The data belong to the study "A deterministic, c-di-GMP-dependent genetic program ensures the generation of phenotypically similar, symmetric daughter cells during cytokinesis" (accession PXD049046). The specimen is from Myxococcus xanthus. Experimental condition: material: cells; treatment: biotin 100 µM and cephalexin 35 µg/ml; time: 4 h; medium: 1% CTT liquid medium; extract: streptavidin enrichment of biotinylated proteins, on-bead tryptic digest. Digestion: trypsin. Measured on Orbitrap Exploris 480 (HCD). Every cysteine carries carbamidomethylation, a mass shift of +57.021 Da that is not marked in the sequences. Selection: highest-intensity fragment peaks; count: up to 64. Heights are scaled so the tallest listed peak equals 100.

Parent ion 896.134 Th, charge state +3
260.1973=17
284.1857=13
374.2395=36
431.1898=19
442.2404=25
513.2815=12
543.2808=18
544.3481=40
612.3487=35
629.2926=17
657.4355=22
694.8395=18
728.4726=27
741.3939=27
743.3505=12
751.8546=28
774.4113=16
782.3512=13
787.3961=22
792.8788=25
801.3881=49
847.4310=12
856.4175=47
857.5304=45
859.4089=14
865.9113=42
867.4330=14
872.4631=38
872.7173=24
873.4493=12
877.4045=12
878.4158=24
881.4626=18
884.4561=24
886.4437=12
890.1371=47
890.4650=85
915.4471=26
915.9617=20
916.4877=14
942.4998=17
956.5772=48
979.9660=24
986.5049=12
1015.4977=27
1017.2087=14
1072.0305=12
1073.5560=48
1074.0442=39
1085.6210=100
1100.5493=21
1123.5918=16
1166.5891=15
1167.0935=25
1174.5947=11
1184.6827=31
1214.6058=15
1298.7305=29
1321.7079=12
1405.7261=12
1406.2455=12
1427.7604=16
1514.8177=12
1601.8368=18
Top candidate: ARVDAVEDKTSSENVEVEALGINLK (99%)
Monoisotopic mass: 2685.3821 Da; Backbone bonds with an ion: 20 of 24; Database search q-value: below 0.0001; Observed mass: 2685.380 Da; Order not fixed by the main ion series: A1-V3, K9-T10, L24-K25
What each peak is: y10 = 1085.6210; prec-NH3+++ = 890.4650; b15++ = 801.3881; y9 = 956.5772; prec-H2O+++ = 890.1371; b8 = 856.4175; b16++ = 865.9113; y5 = 544.3481; y3 = 374.2395; b6 = 612.3487; y11 = 1184.6827; y12 = 1298.7305; b14++ = 751.8546; b7 = 741.3939; b19++ = 1015.4977; y7 = 728.4726; b17++ = 915.4471; b4 = 442.2404; b15-NH3++ = 792.8788; b18++ = 979.9660; y22+++ = 787.3961; y6 = 657.4355; b21++ = 1100.5493; b13++ = 694.8395; y15 = 1601.8368; b10++ = 543.2808; y2 = 260.1973; y13 = 1427.7604; b14-NH3++ = 743.3505; b20++ = 1072.0305; y14 = 1514.8177; b5 = 513.2815